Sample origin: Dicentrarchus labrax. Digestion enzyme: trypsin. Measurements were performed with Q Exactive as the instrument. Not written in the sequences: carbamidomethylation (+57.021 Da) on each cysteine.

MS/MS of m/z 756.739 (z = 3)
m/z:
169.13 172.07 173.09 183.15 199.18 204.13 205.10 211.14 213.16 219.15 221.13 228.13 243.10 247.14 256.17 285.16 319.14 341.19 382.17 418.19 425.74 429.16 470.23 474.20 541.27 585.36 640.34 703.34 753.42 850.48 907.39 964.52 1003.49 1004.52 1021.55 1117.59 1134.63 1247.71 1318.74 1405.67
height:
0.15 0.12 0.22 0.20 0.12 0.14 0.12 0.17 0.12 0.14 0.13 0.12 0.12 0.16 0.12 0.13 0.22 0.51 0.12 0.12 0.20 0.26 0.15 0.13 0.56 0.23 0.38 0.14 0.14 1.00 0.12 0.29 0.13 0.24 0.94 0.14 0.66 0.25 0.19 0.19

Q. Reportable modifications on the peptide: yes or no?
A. No, none to report.

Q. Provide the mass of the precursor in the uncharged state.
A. Computed: 2267.195 Da. Method: (m/z − 1.00728) × 3.

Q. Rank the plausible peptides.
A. ATFGNLSTSAAILGNPLVAEHGK (confident, 99%)

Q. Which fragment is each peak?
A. y2 (204.13); y3 (341.19); y4 (470.23); y5 (541.27); y6 (640.34); y7 (753.42); y8 (850.48); y8²⁺ (425.74); y9 (964.52); y10 (1021.55); y11 (1134.63); y12 (1247.71); y13 (1318.74); b2 (173.09); y10-NH3 (1004.52); y11-NH3 (1117.59); b5-NH3 (474.20); b11-H2O (1003.49); GN internal (172.07); PL-CO internal (183.15); FG internal (205.10); PL internal (211.14); LV internal (213.16); NL internal (228.13); AAI internal (256.17); GNL internal (285.16); FGN internal (319.14)

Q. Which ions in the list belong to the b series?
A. b2.

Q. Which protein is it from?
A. Ba1 globin, like (hbba1, A0A8C4DPK7), residues 44 to 66.

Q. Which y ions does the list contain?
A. y2, y3, y4, y5, y6, y7, y8, y9, y10, y11, y12 and y13.

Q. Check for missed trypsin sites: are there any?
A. No, none.